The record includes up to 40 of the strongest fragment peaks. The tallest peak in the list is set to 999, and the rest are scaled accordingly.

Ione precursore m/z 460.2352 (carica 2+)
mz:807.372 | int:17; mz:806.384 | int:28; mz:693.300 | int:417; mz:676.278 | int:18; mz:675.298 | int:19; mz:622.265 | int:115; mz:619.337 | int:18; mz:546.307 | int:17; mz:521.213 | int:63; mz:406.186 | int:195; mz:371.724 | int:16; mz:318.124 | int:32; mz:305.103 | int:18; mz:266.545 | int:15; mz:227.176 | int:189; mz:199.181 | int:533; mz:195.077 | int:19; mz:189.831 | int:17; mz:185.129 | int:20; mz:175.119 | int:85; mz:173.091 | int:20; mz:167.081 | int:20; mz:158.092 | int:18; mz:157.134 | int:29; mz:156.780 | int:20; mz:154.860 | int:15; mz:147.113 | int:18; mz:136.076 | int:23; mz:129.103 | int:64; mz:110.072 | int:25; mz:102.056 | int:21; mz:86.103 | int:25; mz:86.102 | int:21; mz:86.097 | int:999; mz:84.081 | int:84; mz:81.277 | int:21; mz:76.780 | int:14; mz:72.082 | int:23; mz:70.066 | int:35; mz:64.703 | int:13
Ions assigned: 175.119 y1 +R, 406.186 y3 +AC(+57.02), 521.213 y4 +D, 622.265 y5 +T, 693.300 y6 +A, 806.384 y7 +L, 227.176 b2 +LL, 158.092 y1-NH3, 318.124 y2-NH3, 676.278 y6-NH3, 199.181 a2, 157.134 internal-LA-CO, 173.091 internal-AT, 185.129 internal-LA, 86.097 imm. L/I
Putative IDs:
1) LLATDAC(+57.02)R	fairly high
Formula: C37H66N12O13S | Calculated mass: 918.4593 Da | Error: -3.8 ppm | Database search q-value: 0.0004 | Protein match: ethanolamine-phosphate cytidylyltransferase (SMACR_05597, A0A8S8ZIR5) | Neutral mass: 918.456 Da | Order taken from the database: A6-C7

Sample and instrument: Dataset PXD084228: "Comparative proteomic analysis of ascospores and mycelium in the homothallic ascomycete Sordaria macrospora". The material is from Sordaria macrospora. Experimental condition: genotype: wild type; medium: SWG medium. The peptides result from digestion with trypsin. Instrument and fragmentation method: Q Exactive HF, HCD.